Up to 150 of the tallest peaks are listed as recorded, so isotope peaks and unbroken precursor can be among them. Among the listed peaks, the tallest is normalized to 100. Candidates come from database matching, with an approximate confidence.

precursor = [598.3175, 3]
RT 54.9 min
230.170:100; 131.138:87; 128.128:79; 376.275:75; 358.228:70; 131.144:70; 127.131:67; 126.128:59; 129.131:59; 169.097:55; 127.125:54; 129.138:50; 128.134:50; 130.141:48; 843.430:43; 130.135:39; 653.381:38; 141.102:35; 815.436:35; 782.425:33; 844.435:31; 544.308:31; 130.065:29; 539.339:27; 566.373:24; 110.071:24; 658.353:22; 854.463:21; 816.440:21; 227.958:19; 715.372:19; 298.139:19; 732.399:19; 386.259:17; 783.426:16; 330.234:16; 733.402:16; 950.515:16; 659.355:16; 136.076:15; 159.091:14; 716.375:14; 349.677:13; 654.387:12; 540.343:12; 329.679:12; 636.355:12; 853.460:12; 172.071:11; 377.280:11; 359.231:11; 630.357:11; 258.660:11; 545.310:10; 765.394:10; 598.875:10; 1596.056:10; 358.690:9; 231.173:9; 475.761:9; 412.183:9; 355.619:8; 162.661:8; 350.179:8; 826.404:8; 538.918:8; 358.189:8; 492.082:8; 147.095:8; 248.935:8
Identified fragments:
  126.13 tag reporter
  127.13 tag reporter
  127.13 tag reporter
  128.13 tag reporter
  128.13 tag reporter
  129.13 tag reporter
  129.14 tag reporter
  130.14 tag reporter
  130.14 tag reporter
  131.14 tag reporter
  131.14 tag reporter
  136.08 Imm-Y
  141.10 internal PA-CO
  159.09 Imm-W
  169.10 internal PA
  172.07 internal NG
  230.17 whole tag
  231.17 whole tag isotope
  298.14 internal PAE
  330.23 a1
  358.23 b1
  359.23 b1 isotope
  376.28 y1
  377.28 y1 isotope
  412.18 internal PAEN
  475.76 y6++
  539.34 y2
  540.34 y2 isotope
  544.31 b2
  545.31 b2 isotope
  630.36 a3
  636.36 y3-NH3
  653.38 y3
  654.39 y3 isotope
  658.35 b3
  659.36 b3 isotope
  715.37 b4
  716.38 b4 isotope
  765.39 y4-NH3
  782.43 y4
  783.43 y4 isotope
  815.44 a5
  816.44 a5 isotope
  826.40 b5-NH3
  843.43 b5
  844.44 b5 isotope
  853.46 y5
  950.52 y6
Leading candidate: (tmt)-QWNGQPAENYK(tmt)
Confidence: confident
Close rivals: none close
PTMs: a TMT 6/10/11-plex tag on the N-terminus and a TMT 6/10/11-plex tag on K11
Calculated monoisotopic mass: 1791.9310 Da
Precursor error: -0.2 ppm
Intensity explained: 84%
Bond coverage: 10 of 10
Neutral mass: 1791.931 Da
Specificity: one end was not made by the enzyme

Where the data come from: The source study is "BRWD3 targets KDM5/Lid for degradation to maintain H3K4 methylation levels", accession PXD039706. In terms of species, the sample is from Drosophila melanogaster. Experimental condition: material: embryos; time: 18-24 h after egg laying; extract: anti-HA immunoprecipitation; mixed conditions: BRWD3-HA IP and Oregon-R control IP, 3 replicates each. Cleavage enzyme: trypsin. Instrument = Orbitrap Fusion; fragmentation = HCD.